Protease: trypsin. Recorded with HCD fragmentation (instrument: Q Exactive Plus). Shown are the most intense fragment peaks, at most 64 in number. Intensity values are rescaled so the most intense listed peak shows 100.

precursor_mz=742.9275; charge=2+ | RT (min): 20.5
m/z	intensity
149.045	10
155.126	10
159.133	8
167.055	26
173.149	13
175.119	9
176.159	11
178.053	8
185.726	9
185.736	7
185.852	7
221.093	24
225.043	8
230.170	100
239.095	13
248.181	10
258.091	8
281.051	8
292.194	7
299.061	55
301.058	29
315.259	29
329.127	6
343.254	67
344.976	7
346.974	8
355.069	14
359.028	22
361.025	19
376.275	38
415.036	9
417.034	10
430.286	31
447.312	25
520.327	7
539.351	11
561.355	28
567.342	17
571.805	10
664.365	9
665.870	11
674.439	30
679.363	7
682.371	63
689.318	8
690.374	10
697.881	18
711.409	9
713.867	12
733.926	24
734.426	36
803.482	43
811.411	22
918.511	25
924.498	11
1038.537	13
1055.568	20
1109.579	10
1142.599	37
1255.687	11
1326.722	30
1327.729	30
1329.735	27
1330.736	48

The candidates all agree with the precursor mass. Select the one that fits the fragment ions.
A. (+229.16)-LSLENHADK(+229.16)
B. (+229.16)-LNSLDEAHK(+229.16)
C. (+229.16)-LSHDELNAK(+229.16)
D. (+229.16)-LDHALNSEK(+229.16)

C, which is (+229.16)-LSHDELNAK(+229.16). The number of matched b and y ions is 7 for A, 5 for B, 17 for C and 5 for D.

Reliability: almost certain, 99%
Peak labels: 376.275 -> y1+, 447.312 -> y2+, 561.355 -> y3+, 674.439 -> y4+, 803.482 -> y5+, 918.511 -> y6+, 1055.568 -> y7+, 1142.599 -> y8+, 571.805 -> y8++, 343.254 -> b1+, 430.286 -> b2+, 567.342 -> b3+, 682.371 -> b4+, 811.411 -> b5+, 924.498 -> b6+, 1038.537 -> b7+, 1109.579 -> b8+, 664.365 -> b4-H2O+, 315.259 -> a1+, 539.351 -> a3+, 733.926 -> precursor-H2O++, 230.170 -> cleaved tag, 734.426 -> precursor-H2O++ M+1